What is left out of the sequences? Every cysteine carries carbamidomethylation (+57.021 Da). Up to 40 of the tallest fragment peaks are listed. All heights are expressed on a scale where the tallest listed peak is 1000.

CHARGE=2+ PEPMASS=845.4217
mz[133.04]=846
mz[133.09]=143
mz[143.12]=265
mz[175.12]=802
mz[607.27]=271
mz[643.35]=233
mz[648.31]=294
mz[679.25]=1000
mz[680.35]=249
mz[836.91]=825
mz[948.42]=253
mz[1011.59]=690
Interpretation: GICPNDVAVVPISGNR with a sodium ion in place of a proton (+21.982 Da) (unlocalised)
Confidence: toss-up
Neutral mass: 1688.829 Da
Fragment assignments:
mz[133.04]=846 immonium C(cam)
mz[133.09]=143 unknown
mz[143.12]=265 a2
mz[175.12]=802 y1
mz[607.27]=271 unknown
mz[643.35]=233 y6
mz[648.31]=294 unknown
mz[679.25]=1000 b6
mz[680.35]=249 y13++
mz[836.91]=825 p-NH3++
mz[948.42]=253 b9
mz[1011.59]=690 y10

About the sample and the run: The sample was taken from Rattus norvegicus. Recorded for this sample: method: nanoLC-MS/MS, data-dependent acquisition, label-free. Enzyme used for proteolysis: trypsin.